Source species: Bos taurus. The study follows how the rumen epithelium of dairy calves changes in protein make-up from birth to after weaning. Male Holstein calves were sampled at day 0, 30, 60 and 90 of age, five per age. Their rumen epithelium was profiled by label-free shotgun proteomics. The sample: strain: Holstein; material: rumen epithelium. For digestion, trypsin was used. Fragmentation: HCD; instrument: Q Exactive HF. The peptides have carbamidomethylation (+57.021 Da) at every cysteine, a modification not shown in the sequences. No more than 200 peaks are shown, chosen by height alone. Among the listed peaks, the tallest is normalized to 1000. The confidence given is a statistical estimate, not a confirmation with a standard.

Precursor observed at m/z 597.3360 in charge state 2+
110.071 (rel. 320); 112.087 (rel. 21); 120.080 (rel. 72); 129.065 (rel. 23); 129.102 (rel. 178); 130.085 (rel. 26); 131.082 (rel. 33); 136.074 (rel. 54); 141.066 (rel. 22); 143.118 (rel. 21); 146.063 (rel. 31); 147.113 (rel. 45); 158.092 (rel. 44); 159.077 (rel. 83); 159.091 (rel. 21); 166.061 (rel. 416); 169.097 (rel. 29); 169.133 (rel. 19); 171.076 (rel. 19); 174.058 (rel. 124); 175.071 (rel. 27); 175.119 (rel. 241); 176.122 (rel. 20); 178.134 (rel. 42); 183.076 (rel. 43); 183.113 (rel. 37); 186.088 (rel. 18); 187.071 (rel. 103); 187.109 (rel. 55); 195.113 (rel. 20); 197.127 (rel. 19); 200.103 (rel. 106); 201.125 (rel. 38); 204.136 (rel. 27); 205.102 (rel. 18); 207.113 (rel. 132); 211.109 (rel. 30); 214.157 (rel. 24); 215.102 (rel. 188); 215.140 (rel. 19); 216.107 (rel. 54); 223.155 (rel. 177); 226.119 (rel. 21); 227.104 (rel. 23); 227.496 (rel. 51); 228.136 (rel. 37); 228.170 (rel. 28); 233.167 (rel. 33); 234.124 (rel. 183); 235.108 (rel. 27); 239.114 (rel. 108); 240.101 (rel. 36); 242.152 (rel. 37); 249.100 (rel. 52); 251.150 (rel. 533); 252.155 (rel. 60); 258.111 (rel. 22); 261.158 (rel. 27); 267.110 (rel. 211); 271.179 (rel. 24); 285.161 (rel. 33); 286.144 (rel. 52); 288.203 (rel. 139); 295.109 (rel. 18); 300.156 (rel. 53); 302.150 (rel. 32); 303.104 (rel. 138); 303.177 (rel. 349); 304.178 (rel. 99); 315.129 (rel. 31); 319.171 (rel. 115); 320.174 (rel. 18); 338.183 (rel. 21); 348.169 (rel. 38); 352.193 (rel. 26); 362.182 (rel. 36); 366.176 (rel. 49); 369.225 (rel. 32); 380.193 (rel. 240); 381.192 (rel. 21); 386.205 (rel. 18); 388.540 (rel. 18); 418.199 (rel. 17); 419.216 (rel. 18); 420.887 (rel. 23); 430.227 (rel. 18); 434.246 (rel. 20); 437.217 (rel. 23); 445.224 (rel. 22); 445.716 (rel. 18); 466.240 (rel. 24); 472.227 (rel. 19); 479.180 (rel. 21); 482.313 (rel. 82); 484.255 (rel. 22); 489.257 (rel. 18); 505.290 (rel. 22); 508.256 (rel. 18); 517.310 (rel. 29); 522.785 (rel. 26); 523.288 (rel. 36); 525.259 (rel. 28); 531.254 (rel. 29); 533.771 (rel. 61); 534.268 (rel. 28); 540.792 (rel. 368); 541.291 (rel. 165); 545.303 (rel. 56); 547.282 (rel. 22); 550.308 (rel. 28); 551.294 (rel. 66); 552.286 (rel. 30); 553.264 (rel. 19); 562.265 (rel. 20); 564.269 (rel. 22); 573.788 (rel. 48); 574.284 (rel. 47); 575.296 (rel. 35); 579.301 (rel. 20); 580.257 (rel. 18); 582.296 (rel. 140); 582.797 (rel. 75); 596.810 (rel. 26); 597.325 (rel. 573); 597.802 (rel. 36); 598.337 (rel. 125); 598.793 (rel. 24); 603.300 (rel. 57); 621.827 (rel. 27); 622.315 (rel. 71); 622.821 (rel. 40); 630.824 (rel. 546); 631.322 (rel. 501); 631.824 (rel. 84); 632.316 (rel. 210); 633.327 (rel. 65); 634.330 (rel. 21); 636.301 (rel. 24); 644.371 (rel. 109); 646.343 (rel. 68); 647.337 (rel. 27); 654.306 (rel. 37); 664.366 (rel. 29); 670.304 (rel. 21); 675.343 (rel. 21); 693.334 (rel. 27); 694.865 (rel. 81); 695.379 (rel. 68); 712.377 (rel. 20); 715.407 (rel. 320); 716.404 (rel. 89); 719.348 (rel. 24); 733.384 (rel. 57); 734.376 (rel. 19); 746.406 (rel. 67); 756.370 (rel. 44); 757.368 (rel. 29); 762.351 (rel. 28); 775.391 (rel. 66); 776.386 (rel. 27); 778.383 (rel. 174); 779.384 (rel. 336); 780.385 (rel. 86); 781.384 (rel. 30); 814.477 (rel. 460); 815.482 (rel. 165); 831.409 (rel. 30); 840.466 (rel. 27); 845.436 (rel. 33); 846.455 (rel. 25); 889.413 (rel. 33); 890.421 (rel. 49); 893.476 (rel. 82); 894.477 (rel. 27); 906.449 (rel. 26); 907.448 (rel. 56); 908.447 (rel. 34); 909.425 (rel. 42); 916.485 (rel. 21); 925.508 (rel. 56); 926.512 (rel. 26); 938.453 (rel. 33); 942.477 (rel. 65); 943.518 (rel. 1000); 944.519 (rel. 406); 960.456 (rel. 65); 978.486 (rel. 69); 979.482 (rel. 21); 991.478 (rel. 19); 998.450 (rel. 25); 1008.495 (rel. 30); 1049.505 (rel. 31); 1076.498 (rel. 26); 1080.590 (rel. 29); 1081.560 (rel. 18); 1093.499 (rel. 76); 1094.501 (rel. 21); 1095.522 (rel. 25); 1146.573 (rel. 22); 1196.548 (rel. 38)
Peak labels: 110.07 H immonium, 112.09 R-17 immonium, 158.09 y1-17, 175.12 y1, 176.12 y1 iso1, 223.16 a2, 251.15 b2, 252.16 b2 iso1, 271.18 y2-17, 288.20 y2, 300.16 EVA internal, 348.17 HEV-18 internal, 352.19 a3, 362.18 b3-18, 366.18 HEV internal, 380.19 b3, 437.22 HEVA internal, 445.22 b8-17^2, 540.79 y9^2, 541.29 y9^2 iso1, 545.30 y4, 644.37 y5, 715.41 y6, 716.40 y6 iso1, 814.48 y7, 815.48 y7 iso1, 925.51 y8-18, 926.51 y8-18 iso1, 943.52 y8, 944.52 y8 iso1, 1080.59 y9
Sequence: IHEVAVQELR
Match confidence: near certain
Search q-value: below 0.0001 | Source protein: Myosin heavy chain 14 (MYH14, A0AAA9S4Q7) | Protein positions: 1301-1310 | Organism: Bos taurus | Neutral mass: 1192.657 Da